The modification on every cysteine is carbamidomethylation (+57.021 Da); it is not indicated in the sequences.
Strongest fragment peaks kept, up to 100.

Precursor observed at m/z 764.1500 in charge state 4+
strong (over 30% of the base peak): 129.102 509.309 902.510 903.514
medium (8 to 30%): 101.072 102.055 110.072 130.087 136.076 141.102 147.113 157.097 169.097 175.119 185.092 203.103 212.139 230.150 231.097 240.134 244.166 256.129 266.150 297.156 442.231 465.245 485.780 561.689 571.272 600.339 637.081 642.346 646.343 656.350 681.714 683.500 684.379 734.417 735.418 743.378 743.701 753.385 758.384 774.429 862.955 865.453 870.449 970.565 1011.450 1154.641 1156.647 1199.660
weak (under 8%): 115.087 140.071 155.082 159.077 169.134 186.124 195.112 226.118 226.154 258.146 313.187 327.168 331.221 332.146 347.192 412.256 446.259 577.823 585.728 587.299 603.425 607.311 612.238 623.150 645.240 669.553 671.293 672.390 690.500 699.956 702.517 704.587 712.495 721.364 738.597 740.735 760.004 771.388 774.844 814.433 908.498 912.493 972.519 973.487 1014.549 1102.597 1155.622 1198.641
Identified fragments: 147.113 [y1], 347.192 [y3], 446.259 [y4], 646.343 [y6], 774.429 [y7], 970.565 [y9], 485.780 [y9 2+], 1154.641 [y11], 577.823 [y11 2+], 642.346 [y12 2+], 814.433 [y15 2+], 862.955 [y16 2+], 912.493 [y17 2+], 865.453 [y24 3+], 231.097 [b2], 332.146 [b3], 973.487 [b9], 129.102 [y1-H2O], 130.087 [y1-NH3], 258.146 [y2-H2O], 442.231 [b4-H2O], 607.311 [b11-NH3 2+], 656.350 [b12-H2O 2+], 203.103 [a2], 313.187 [internal-KPS], 571.272 [internal-PSKEE], 102.055 [immonium E]
Rank 1: TETKPSVTEKEVPSKEEPSPVKAEVAEK (confidence 0.99)
Modified residues: none | Precursor mass error: -3.5 ppm | Protein's organism: Homo sapiens | Observed mass: 3052.571 Da | Residues the ladder does not order: T1-E2, P5-E9, K10-E11, S14-E16, P18-S19, P20-V21, A23-E24, A26-E27
Another precursor seems to contribute: SAPAPAQPAPQPPPAK/2 at m/z 762.91, with 159.077 [b2], 256.129 [b3], 327.168 [b4], 412.256 [y4], 509.309 [y5], 734.417 [y7], 902.510 [y9]

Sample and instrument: The sample originates from Homo sapiens. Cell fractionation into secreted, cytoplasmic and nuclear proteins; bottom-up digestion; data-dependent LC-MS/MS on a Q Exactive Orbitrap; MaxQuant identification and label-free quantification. Sample conditions: strain: primary human umbilical vein endothelial cells (HUVEC); material: cells; extract: nuclear protein fraction; treatment: untreated control; method: Q Exactive, data-dependent label-free. Enzyme used for proteolysis: trypsin. Fragmentation method: HCD.